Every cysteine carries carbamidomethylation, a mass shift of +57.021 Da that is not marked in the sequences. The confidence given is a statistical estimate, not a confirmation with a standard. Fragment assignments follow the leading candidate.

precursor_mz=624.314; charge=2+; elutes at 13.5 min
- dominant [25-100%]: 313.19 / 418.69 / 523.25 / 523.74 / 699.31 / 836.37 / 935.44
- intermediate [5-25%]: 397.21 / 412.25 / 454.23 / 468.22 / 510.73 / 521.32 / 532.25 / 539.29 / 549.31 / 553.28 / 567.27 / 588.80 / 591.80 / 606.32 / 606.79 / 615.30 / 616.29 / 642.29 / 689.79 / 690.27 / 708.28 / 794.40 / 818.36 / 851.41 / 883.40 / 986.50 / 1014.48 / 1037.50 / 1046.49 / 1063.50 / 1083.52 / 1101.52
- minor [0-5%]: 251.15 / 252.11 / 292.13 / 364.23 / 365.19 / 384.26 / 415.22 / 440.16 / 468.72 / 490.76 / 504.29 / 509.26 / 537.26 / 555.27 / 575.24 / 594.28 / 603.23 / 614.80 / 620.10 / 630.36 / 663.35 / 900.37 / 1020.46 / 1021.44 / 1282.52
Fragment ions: 836.37 (y8); 699.31 (y7); 313.19 (b3); 935.44 (y9); 523.74 (y10-NH3++); 523.25 (y10-H2O++); 418.69 (y8++); 532.25 (y10++); 1063.50 (y10); 588.80 (y11++); 1014.48 (b10); 615.30 (precursor-H2O++); 468.22 (y9++); 549.31 (b5); 412.25 (b4); 642.29 (y6); 521.32 (a5); 851.41 (b9); 1046.49 (y10-NH3); 1101.52 (b11); 454.23 (y4); 794.40 (b8); 818.36 (y8-H2O); 397.21 (y3); 663.35 (b7); 384.26 (a4); 252.11 (int HGG); 365.19 (int QVH)
Call: ALQVHGGMGYSK (prob. 99%)
Mods: none; Chemical formula: C54H86N16O16S; Intensity explained: 74%; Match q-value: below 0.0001; Species: Myxococcus xanthus

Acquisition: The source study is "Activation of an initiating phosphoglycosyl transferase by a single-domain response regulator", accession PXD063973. Sample source (organism): Myxococcus xanthus DK 1622. Sample conditions: strain: DK1622 background; material: cells. Protease: trypsin. The peptide ions were fragmented by HCD; the mass spectrometer was Orbitrap Exploris 480.